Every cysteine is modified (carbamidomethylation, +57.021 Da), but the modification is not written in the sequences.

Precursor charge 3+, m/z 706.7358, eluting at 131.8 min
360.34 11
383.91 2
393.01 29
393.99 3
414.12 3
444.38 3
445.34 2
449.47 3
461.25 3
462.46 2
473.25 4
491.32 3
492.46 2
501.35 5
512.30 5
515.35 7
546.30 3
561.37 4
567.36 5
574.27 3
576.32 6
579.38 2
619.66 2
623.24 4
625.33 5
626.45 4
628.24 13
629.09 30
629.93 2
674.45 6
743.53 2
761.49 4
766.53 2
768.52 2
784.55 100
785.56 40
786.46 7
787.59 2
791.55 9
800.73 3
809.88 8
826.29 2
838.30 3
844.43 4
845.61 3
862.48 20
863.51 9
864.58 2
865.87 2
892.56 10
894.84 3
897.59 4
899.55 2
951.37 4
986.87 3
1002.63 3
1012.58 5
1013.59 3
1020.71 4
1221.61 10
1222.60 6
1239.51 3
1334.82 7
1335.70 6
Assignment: KGIDFLSTPFDIPSVGLLAK
How sure: almost certain
Modifications: none
Chemical formula: C100H160N22O28
Theoretical neutral mass: 2117.1772 Da
Mass error: +3.9 ppm
Intensity explained: 62%
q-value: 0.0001
Organism: Bdellovibrio bacteriovorus
Interpreted peaks:
360.34 11 ?
383.91 2 ?
393.01 29 y8^2
393.99 3 ?
414.12 3 ?
444.38 3 y4
445.34 2 ?
449.47 3 ?
461.25 3 ?
462.46 2 ?
473.25 4 ?
491.32 3 ?
492.46 2 ?
501.35 5 y5
512.30 5 ?
515.35 7 ?
546.30 3 ?
561.37 4 b5
567.36 5 ?
574.27 3 ?
576.32 6 ?
579.38 2 ?
619.66 2 ?
623.24 4 ?
625.33 5 ?
626.45 4 ?
628.24 13 ?
629.09 30 y12^2
629.93 2 ?
674.45 6 b6
743.53 2 ?
761.49 4 b7
766.53 2 y8-H2O
768.52 2 ?
784.55 100 y8
785.56 40 y8 iso1
786.46 7 ?
787.59 2 ?
791.55 9 ?
800.73 3 ?
809.88 8 ?
826.29 2 ?
838.30 3 ?
844.43 4 ?
845.61 3 ?
862.48 20 b8
863.51 9 b8 iso1
864.58 2 ?
865.87 2 ?
892.56 10 ?
894.84 3 ?
897.59 4 y9
899.55 2 ?
951.37 4 ?
986.87 3 ?
1002.63 3 ?
1012.58 5 y10
1013.59 3 y10 iso1
1020.71 4 ?
1221.61 10 b11
1222.60 6 b11 iso1
1239.51 3 ?
1334.82 7 b12
1335.70 6 b12 iso1

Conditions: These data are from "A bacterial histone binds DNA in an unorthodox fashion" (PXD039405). Recorded for this sample: organism: Bdellovibrio bacteriovorus; material: cells; extract: sucrose gradient top fraction (soluble cytosolic proteins); method: LTQ Orbitrap Velos, CID, 120 min stepped gradient. Proteolytic enzyme: trypsin. These are CID spectra. Expect fragment mass errors of up to 0.5 m/z.